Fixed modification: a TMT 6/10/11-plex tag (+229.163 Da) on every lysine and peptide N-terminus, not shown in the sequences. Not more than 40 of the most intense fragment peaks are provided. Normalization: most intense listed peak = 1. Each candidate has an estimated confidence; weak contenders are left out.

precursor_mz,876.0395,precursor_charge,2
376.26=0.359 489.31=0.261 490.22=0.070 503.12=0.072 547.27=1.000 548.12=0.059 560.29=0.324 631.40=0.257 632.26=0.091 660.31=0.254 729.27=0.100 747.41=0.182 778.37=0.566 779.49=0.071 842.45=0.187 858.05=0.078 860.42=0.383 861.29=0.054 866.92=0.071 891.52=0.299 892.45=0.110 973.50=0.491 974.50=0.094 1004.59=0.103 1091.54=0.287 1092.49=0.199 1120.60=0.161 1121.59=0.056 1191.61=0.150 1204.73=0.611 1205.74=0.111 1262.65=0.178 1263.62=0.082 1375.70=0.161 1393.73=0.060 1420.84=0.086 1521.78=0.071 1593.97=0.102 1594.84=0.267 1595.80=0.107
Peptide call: TTDISLIFAALK 99%
Modifications: only the fixed ones | Chemical formula: C76[13C]8H141N15[15N]2O22 | Calculated mass: 1750.0646 Da | Precursor error: -0.1 ppm | Share of listed intensity explained: 92% | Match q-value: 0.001 | Species: Homo sapiens | Order not fixed by the main ion series: T2-D3
Fragment annotation: b3 (547.27) | y9 (1204.73) | y5 (778.37) | b7 (973.50) | b6 (860.42) | y1 (376.26) | y3 (560.29) | y6 (891.52) | y8 (1091.54) | y2 (489.31) | y4 (631.40) | b4 (660.31) | y8 13C (1092.49) | b6-H2O (842.45) | b5 (747.41) | b10 (1262.65) | b8 (1120.60) | b11 (1375.70) | b9 (1191.61) | y9 13C (1205.74) | y6 13C (892.45) | y7 (1004.59) | b5-H2O (729.27) | b7 13C (974.50) | y4 13C (632.26) | y11 (1420.84) | b10 13C (1263.62) | y7^2+ (503.12) | y5 13C (779.49) | p-H2O^2+ (866.92) | y2 13C (490.22) | b3 13C (548.12) | b8 13C (1121.59) | b6 13C (861.29)

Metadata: Organism of origin: Homo sapiens. Sample details: strain: HEK293T; material: cells; extract: streptavidin pull-down of biotinylated proteins; mixed conditions: BioID2 alone, BioID2-polyGP, -polyGA, -polyPA, -polyGR, -polyPR, pools. The protease used was trypsin. How were the spectra acquired? On Orbitrap Fusion Lumos, using CID. MS2 resolution: low (0.5 m/z tolerance).